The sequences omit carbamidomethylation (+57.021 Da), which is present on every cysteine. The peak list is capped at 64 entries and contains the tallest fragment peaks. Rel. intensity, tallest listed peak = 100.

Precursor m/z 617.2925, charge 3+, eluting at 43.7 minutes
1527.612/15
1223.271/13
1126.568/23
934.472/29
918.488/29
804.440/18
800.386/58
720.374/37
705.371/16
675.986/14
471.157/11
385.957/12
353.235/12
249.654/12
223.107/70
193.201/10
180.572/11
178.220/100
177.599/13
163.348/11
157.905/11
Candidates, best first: {"SYCAEIAHNVSSK[+114.0429]NR": "90%"}
PTMs: a diglycine remnant of ubiquitin on K13; Formula: C75H120N26O27S; Monoisotopic mass: 1848.8537 Da; Precursor error: +1.1 ppm; Share of listed intensity explained: 48%; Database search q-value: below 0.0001; From protein: Large ribosomal subunit protein eL32 (RPL32, P62910); Taxon: Homo sapiens; Residues whose order the peaks leave open: S1-Y2, A4-I6, A7-H8, S11-R15
Peak identities:
a2	223.107
y5	705.371
y12++	720.374
y13++	800.386
y6	804.440
y7	918.488
y9	1126.568

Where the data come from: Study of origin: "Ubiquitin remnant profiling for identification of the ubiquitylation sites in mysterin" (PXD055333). The sample under study is from Homo sapiens. Proteins were cut into peptides with trypsin. Measured on Orbitrap Fusion Lumos (HCD).